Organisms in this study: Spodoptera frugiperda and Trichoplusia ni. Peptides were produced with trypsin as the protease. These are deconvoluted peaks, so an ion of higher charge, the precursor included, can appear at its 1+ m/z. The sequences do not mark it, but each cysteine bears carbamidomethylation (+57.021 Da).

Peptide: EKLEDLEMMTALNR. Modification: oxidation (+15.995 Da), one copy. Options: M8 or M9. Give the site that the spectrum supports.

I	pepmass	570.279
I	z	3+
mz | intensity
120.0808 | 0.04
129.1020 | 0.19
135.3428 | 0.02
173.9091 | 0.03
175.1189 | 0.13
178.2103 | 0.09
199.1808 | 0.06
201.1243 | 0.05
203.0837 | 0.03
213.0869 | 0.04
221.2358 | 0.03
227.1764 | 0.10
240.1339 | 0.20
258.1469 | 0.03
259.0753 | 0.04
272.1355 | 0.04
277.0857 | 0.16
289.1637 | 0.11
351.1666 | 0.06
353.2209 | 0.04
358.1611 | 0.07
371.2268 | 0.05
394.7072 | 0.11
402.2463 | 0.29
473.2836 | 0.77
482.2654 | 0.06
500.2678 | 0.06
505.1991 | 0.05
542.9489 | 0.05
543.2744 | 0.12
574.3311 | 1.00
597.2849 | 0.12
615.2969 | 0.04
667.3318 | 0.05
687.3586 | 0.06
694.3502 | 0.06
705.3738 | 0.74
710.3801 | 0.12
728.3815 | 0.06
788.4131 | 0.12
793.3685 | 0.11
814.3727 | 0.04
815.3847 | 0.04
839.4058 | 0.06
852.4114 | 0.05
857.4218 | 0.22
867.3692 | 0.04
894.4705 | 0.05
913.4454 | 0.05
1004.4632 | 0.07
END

The ions y6 at 705.3738 and b8 at 1004.4632 fit M8 and not M9. Modification site M8, peptide EKLEDLEM[Oxidation]MTALNR.

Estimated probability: 0.99
Explained peaks: {"175.1189": "y1", "240.1339": "b2-H2O", "258.1469": "b2", "259.0753": "internal-EM[Oxidation]-H2O", "272.1355": "y2-NH3", "277.0857": "internal-EM[Oxidation]", "289.1637": "y2", "353.2209": "b3-H2O", "358.1611": "internal-LED", "371.2268": "b3", "402.2463": "y3", "473.2836": "y4", "482.2654": "b4-H2O", "500.2678": "b4", "505.1991": "internal-DLEM[Oxidation]", "574.3311": "y5", "597.2849": "b5-H2O", "615.2969": "b5", "687.3586": "y6-H2O", "705.3738": "y6", "710.3801": "b6-H2O", "728.3815": "b6", "788.4131": "y7-CH4SO", "839.4058": "b7-H2O", "852.4114": "y7", "857.4218": "b7", "1004.4632": "b8"}